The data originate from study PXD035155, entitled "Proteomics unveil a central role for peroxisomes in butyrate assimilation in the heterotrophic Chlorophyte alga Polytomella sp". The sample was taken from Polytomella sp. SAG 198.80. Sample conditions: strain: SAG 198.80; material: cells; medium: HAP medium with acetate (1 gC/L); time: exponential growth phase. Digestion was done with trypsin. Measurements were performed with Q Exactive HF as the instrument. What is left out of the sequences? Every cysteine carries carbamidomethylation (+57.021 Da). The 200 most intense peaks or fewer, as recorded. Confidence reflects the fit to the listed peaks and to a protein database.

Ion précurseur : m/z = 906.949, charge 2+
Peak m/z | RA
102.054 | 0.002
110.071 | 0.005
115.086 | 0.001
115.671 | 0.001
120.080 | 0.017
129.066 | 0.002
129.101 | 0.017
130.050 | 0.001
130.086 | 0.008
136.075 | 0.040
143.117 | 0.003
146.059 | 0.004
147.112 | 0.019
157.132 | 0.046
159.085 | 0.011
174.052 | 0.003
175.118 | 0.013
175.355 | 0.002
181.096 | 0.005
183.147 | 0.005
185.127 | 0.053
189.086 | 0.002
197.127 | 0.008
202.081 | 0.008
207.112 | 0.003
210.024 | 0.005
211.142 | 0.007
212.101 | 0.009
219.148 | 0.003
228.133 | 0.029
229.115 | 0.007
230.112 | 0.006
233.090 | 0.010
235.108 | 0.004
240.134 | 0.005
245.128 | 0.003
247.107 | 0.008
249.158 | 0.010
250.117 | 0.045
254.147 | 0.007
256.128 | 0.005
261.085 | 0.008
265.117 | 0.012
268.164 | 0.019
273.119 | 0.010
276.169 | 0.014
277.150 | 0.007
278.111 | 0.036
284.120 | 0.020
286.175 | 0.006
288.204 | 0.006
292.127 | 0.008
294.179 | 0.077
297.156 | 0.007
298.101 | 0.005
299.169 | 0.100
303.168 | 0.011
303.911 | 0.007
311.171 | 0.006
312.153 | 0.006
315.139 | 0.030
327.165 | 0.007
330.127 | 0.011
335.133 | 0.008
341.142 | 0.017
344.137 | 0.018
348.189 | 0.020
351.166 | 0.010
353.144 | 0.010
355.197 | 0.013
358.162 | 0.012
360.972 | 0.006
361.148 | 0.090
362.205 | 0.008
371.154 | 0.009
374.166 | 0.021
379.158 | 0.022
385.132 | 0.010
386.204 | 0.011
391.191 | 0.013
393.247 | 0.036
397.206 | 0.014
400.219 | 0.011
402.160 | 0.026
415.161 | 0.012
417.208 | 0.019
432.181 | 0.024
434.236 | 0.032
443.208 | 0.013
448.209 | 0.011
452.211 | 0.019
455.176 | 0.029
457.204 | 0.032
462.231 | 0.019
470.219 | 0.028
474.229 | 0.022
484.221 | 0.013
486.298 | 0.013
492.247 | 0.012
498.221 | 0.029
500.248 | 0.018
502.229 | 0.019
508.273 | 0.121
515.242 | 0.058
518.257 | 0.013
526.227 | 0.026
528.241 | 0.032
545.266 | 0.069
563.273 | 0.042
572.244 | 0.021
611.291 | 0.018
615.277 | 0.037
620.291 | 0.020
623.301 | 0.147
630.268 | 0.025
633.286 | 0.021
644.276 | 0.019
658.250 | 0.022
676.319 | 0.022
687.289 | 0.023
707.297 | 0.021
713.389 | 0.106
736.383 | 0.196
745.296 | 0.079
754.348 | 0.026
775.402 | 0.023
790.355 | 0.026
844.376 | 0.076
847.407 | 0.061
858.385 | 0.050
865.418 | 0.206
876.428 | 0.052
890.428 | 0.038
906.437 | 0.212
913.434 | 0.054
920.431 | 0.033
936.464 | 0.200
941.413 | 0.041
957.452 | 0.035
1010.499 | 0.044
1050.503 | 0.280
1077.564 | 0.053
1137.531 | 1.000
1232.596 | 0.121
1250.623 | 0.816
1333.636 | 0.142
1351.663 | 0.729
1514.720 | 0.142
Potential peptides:
* ALNYTLSNAELDDVFK - secure, 99%
Share of listed intensity explained: 69%
Peaks accounted for:
102.05	imm. E
120.08	imm. F
129.10	y1-H2O
130.09	y1-NH3
136.08	imm. Y
147.11	y1
157.13	a2
185.13	b2
202.08	internal-SN
228.13	internal-LN
229.12	internal-LD
247.11	internal-YT-H2O
250.12	internal-NY-CO
265.12	internal-YT
273.12	internal-SNA
276.17	y2-H2O
277.15	y2-NH3
278.11	internal-NY
294.18	y2
299.17	b3
330.13	internal-DDV
361.15	internal-NYT-H2O
379.16	internal-NYT
393.25	y3
402.16	internal-SNAE
434.24	a4
443.21	internal-LDDV
462.23	b4
508.27	y4
545.27	b5-H2O
563.27	b5
623.30	y5
736.38	y6
847.41	y7-H2O
865.42	y7
936.46	y8
1050.50	y9
1137.53	y10
1232.60	y11-H2O
1250.62	y11
1351.66	y12
1514.72	y13